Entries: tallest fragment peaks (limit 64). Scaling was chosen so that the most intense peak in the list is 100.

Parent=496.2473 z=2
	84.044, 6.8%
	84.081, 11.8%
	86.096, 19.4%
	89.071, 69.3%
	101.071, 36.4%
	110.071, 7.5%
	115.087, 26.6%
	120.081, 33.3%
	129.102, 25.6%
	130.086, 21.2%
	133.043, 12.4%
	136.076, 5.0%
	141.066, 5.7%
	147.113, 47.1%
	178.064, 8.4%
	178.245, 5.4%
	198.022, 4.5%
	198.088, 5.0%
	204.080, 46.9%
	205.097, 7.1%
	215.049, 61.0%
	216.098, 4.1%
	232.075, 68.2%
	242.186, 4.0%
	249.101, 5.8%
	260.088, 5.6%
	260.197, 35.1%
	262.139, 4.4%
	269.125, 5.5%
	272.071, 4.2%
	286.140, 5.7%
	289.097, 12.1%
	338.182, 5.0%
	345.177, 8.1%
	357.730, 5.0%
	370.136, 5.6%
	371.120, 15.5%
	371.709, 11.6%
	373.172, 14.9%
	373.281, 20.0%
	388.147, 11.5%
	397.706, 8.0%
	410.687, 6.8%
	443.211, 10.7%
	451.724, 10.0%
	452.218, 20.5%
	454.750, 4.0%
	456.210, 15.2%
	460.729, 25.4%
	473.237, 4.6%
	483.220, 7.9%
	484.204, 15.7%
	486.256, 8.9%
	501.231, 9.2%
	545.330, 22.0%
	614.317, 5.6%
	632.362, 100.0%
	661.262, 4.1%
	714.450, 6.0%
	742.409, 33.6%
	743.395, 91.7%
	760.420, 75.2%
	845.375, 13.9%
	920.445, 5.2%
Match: AC[Carbamidomethyl]QSGDILK [0.99]
Mods: carbamidomethylation on C2 | Chemical formula: C40H70N12O15S | Theoretical neutral mass: 990.4804 Da | Precursor mass error: -0.4 ppm | Cleavages seen: 7 of 8 | Organism: Prevotella intermedia | Order not shown by the fragments: G5-D6
Peak annotations: y1 (147.11); y2 (260.20); y3 (373.28); y5 (545.33); y6 (632.36); y7 (760.42); y8 (920.45); y8++ (460.73); b2 (232.08); b8 (845.38); y1-H2O (129.10); y1-NH3 (130.09); y2-H2O (242.19); y7-H2O (742.41); y7-NH3 (743.40); y7-H2O++ (371.71); y8-H2O++ (451.72); y8-NH3++ (452.22); a2 (204.08); int. QS-H2O (198.09); int. QS (216.10); int. SGD (260.09); int. GDI (286.14); int. C[Carbamidomethyl]Q (289.10); int. SGDI (373.17); int. QSGD (388.15); Imm-Q-NH3 (84.04); Imm-K-NH3 (84.08); Imm-L/I (86.10); Imm-Q (101.07); Imm-C(cam) (133.04)

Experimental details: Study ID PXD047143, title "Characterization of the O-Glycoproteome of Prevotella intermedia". The sample comes from Prevotella intermedia ATCC 25611 = DSM 20706. Conditions of this sample: strain: ATCC 25611. Enzyme used for proteolysis: trypsin. Note that the instrument was Orbitrap Fusion Lumos.